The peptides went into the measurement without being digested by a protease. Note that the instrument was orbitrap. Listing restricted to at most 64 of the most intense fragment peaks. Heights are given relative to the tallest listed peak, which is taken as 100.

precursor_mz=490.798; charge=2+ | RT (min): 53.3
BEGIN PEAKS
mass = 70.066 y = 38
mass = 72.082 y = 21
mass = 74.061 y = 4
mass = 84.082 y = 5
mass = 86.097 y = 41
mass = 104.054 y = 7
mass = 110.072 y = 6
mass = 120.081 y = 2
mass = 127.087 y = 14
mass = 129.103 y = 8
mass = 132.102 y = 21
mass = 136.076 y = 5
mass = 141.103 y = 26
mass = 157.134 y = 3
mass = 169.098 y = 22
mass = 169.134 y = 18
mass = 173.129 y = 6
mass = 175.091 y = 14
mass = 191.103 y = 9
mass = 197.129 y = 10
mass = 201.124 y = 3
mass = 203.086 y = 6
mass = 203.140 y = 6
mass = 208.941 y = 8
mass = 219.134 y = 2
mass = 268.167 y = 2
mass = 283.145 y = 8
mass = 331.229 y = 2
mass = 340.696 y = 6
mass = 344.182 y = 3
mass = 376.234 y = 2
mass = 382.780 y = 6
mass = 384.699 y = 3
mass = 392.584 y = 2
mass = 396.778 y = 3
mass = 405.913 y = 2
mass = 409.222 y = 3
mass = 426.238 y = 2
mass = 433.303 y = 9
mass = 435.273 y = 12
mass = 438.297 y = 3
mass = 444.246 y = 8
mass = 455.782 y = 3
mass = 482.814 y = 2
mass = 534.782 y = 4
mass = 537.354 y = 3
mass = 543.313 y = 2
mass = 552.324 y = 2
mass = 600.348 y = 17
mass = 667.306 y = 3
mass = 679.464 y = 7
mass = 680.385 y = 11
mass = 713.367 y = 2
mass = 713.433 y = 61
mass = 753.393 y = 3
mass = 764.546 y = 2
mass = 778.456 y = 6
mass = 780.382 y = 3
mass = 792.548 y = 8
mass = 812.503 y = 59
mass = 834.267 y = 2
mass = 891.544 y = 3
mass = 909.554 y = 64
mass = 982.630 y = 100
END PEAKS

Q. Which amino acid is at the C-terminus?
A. L/I, that is, leucine or isoleucine.

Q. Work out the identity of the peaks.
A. 132.102 y1 | 444.246 y5 | 600.348 y6 | 713.433 y7 | 812.503 y8 | 909.554 y9 | 169.098 b2 | 268.167 b3 | 537.354 b5 | 426.238 y5-H2O | 891.544 y9-H2O | 141.103 a2 | 169.134 int PV-CO | 197.129 int PV | 70.066 P immonium | 72.082 V immonium | 74.061 T immonium | 86.097 L/I immonium

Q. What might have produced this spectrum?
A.
- APVIRPGGTL | firm